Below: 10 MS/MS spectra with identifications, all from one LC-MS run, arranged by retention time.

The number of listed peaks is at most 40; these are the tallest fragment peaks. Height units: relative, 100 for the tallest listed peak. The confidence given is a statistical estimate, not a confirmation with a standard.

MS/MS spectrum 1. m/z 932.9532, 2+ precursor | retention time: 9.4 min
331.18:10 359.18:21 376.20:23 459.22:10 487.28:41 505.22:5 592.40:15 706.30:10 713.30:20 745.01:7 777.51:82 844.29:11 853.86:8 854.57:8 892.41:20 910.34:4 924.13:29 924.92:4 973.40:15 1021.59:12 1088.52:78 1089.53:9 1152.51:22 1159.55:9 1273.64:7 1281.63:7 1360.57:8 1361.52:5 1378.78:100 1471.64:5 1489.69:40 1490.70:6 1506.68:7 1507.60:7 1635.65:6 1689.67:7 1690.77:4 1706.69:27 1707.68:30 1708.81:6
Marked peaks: 376.20 (y1) | 505.22 (y2) | 592.40 (y3) | 706.30 (y4) | 777.51 (y5) | 892.41 (y6) | 1021.59 (y7) | 1152.51 (y8) | 1281.63 (y9) | 1378.78 (y10) | 1506.68 (y11) | 359.18 (b1) | 487.28 (b2) | 713.30 (b4) | 844.29 (b5) | 973.40 (b6) | 1088.52 (b7) | 1159.55 (b8) | 1273.64 (b9) | 1489.69 (b11) | 745.01 (y11-H2O^2+) | 1471.64 (b11-H2O) | 331.18 (a1) | 459.22 (a2) | 924.13 (prec-H2O^2+) | 1089.53 (b7 isotope) | 1490.70 (b11 isotope) | 1507.60 (y11 isotope)
Candidates, best first:
* (+229.16)-EQPEMEDANSEK(+229.16) - confident, 99%

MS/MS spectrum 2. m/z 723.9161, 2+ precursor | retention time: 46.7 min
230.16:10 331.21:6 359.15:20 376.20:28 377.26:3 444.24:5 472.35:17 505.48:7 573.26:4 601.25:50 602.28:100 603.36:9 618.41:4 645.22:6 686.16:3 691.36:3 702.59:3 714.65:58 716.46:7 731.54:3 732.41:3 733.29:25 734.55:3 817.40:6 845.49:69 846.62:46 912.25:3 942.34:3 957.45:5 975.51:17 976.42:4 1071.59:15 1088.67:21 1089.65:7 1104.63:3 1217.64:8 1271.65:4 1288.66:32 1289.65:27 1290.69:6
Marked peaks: 376.20 (y1) | 505.48 (y2) | 602.28 (y3) | 733.29 (y4) | 975.51 (y6) | 1088.67 (y7) | 359.15 (b1) | 472.35 (b2) | 601.25 (b3) | 845.49 (b5) | 942.34 (b6) | 1071.59 (b7) | 716.46 (y4-NH3) | 957.45 (y6-H2O) | 331.21 (a1) | 444.24 (a2) | 573.26 (a3) | 817.40 (a5) | 377.26 (y1 isotope) | 603.36 (y3 isotope) | 976.42 (y6 isotope) | 1089.65 (y7 isotope)
Candidates, best first:
* (+229.16)-ELELMPEK(+229.16) - confident, 99%

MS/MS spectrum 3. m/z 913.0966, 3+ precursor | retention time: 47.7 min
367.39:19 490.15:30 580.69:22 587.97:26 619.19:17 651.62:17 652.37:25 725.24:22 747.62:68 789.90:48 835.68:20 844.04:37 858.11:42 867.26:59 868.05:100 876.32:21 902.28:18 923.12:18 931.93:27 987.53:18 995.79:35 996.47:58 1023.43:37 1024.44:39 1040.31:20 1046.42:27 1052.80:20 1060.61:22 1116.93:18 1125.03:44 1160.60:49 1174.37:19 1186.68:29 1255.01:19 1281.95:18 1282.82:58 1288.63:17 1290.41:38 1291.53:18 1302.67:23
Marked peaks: 490.15 (y3) | 619.19 (y4) | 1023.43 (y7) | 1160.60 (y8) | 580.69 (y8^2+) | 1288.63 (y9) | 1040.31 (y15^2+) | 367.39 (b1) | 1046.42 (b6) | 1174.37 (b7) | 587.97 (b7^2+) | 1302.67 (b8) | 651.62 (b8^2+) | 725.24 (b9^2+) | 858.11 (b11^2+) | 996.47 (b13^2+) | 1281.95 (b17^2+)
Candidates, best first:
* (+229.16)-HYEMQQQQFQHLYQEWER - confident, 99%

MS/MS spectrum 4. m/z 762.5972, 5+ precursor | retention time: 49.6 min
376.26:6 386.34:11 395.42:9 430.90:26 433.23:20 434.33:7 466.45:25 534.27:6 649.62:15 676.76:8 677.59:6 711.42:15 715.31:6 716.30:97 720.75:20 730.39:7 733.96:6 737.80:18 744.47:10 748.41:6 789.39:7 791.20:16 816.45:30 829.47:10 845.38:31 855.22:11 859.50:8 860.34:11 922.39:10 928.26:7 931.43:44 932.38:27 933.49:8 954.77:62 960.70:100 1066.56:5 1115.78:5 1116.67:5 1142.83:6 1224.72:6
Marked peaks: 376.26 (y1) | 433.23 (y2) | 534.27 (y3) | 748.41 (y5) | 715.31 (y12^2+) | 789.39 (b5) | 860.34 (b6) | 430.90 (b6^2+) | 931.43 (b7) | 1224.72 (b10) | 730.39 (y5-H2O) | 434.33 (y2 isotope) | 932.38 (b7 isotope)
Candidates, best first:
* (+229.16)-EEETAAAPPVEEGEEQK(+229.16)PPAAEELAVDTGK(+229.16) - fairly confident, 90%

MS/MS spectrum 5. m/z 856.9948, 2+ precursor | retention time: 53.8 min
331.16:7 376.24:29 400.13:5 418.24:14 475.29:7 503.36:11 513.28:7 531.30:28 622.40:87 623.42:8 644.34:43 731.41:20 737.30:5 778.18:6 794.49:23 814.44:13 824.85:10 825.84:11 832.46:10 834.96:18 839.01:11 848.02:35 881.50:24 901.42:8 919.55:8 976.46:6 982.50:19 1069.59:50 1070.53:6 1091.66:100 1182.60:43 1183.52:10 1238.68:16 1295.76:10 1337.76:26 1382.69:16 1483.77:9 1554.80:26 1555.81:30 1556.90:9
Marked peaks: 376.24 (y1) | 475.29 (y2) | 622.40 (y3) | 737.30 (y4) | 794.49 (y5) | 881.50 (y6) | 982.50 (y7) | 1069.59 (y8) | 1182.60 (y9) | 1295.76 (y10) | 1382.69 (y11) | 331.16 (b1) | 418.24 (b2) | 531.30 (b3) | 644.34 (b4) | 731.41 (b5) | 832.46 (b6) | 919.55 (b7) | 976.46 (b8) | 1091.66 (b9) | 1238.68 (b10) | 1337.76 (b11) | 400.13 (b2-H2O) | 513.28 (b3-H2O) | 814.44 (b6-H2O) | 901.42 (b7-H2O) | 503.36 (a3) | 848.02 (prec-H2O^2+) | 623.42 (y3 isotope) | 1070.53 (y8 isotope) | 1183.52 (y9 isotope)
Candidates, best first:
* (+229.16)-TSILSTSGDFVK(+229.16) - confident, 99%

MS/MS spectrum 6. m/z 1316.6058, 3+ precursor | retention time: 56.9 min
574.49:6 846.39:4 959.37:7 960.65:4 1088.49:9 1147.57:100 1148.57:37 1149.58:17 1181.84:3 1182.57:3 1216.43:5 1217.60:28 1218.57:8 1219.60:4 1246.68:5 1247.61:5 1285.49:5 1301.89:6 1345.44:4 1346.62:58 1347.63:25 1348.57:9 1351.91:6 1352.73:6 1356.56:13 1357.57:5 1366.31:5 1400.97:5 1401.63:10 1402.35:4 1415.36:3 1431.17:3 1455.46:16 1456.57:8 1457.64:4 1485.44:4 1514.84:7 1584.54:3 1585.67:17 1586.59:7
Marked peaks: 1147.57 (y8) | 1246.68 (y9) | 1366.31 (y23^2+) | 846.39 (b6) | 959.37 (b7) | 1088.49 (b8) | 1217.60 (b9) | 1346.62 (b10) | 1514.84 (b12) | 1585.67 (b13) | 1148.57 (y8 isotope) | 1218.57 (b9 isotope) | 1347.63 (b10 isotope) | 1586.59 (b13 isotope)
Candidates, best first:
* (+229.16)-GMVAEEIEEEPAAGDDEELEEEAVPQDESSQK(+229.16) - fairly confident, 90%

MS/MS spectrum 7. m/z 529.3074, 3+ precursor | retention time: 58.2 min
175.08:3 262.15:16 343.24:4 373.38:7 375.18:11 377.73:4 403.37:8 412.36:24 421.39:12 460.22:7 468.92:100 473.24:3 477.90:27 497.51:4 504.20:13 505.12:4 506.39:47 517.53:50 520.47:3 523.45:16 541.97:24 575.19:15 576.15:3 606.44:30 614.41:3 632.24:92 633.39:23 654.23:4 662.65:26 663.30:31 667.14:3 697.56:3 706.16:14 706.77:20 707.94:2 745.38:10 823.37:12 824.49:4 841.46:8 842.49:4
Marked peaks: 175.08 (y1) | 262.15 (y2) | 375.18 (y3) | 504.20 (y4) | 575.19 (y5) | 632.24 (y6) | 745.38 (y7) | 373.38 (y7^2+) | 460.22 (y9^2+) | 517.53 (y10^2+) | 343.24 (b1) | 841.46 (b6) | 421.39 (b6^2+) | 477.90 (b7^2+) | 506.39 (b8^2+) | 541.97 (b9^2+) | 606.44 (b10^2+) | 663.30 (b11^2+) | 706.77 (b12^2+) | 823.37 (b6-H2O) | 468.92 (b7-H2O^2+) | 412.36 (b6-H2O^2+ or a2) | 523.45 (prec-H2O^3+) | 505.12 (y4 isotope) | 576.15 (y5 isotope) | 633.39 (y6 isotope) | 824.49 (b6-H2O isotope) | 842.49 (b6 isotope)
Candidates, best first:
* (+229.16)-LPLNSSLGAELSR - confident, 99%

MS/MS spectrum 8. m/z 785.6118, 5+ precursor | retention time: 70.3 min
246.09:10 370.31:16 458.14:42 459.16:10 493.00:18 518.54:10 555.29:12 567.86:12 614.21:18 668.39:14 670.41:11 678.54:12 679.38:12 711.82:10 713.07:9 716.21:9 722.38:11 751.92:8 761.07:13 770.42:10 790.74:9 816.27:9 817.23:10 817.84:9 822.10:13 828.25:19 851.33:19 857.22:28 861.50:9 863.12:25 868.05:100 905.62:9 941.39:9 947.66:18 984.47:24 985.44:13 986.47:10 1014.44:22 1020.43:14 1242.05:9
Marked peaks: 246.09 (y2) | 458.14 (y4) | 614.21 (y6) | 816.27 (y8) | 984.47 (y10) | 493.00 (y10^2+) | 1014.44 (y21^2+) | 555.29 (b3) | 668.39 (b4) | 370.31 (b5^2+) | 905.62 (b17^2+) | 722.38 (y15^2+ or b5-NH3) | 459.16 (y4 isotope) | 985.44 (y10 isotope)
Candidates, best first:
* (+229.16)-EPVLAQPAVSNSGTAASSTSLVALSAEATPATTGVPDAR - fairly confident, 90%

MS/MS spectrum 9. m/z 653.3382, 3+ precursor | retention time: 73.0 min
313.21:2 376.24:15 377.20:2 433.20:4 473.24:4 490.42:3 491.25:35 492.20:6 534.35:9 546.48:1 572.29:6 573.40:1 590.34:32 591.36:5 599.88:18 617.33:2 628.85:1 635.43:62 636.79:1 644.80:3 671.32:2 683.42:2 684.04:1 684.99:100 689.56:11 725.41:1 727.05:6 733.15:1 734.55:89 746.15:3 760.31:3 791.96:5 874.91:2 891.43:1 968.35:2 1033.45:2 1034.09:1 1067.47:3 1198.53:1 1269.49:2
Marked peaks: 376.24 (y1) | 491.25 (y2) | 590.34 (y3) | 689.56 (y4) | 760.31 (y5) | 490.42 (b2) | 968.35 (b6) | 1067.47 (b7) | 534.35 (b7^2+) | 1198.53 (b8) | 599.88 (b8^2+) | 635.43 (b9^2+) | 684.99 (b10^2+) | 734.55 (b11^2+) | 791.96 (b12^2+) | 572.29 (y3-H2O) | 671.32 (y4-H2O) | 377.20 (y1 isotope) | 492.20 (y2 isotope) | 573.40 (y3-H2O isotope) | 591.36 (y3 isotope)
Candidates, best first:
* (+229.16)-MEAEDYVMAVVDK(+229.16) - confident, 99%

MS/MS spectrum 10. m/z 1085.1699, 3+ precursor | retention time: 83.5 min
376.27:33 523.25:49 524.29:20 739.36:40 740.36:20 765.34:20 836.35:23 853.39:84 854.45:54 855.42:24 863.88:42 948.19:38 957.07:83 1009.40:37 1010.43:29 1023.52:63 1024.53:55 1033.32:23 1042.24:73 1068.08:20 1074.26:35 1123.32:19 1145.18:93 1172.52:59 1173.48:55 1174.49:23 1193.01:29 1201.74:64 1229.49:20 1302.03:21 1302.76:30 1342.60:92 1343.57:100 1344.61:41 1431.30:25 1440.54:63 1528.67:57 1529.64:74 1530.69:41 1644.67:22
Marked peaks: 376.27 (y1) | 523.25 (y2) | 739.36 (y4) | 853.39 (y5) | 1023.52 (y7) | 1123.32 (y17^2+) | 1009.40 (b6) | 1172.52 (b7) | 1229.49 (b8) | 1342.60 (b9) | 1528.67 (b10) | 765.34 (b10^2+) | 1302.03 (b20^2+) | 836.35 (y5-NH3) | 863.88 (y13^2+ or b12-H2O^2+) | 524.29 (y2 isotope) | 740.36 (y4 isotope) | 854.45 (y5 isotope) | 1010.43 (b6 isotope) | 1173.48 (b7 isotope)
Candidates, best first:
* (+229.16)-WDEDSFYGLWDTNDEQGLNSEFK(+229.16) - fairly confident, 90%

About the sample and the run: organism=Homo sapiens. Experimental condition: material: nuclear lysate; extract: streptavidin enrichment of biotin-tagged chromatin proteins. Protease: trypsin. Measured on LTQ Orbitrap (CID). The fragment scans are low resolution (about ±0.5 m/z).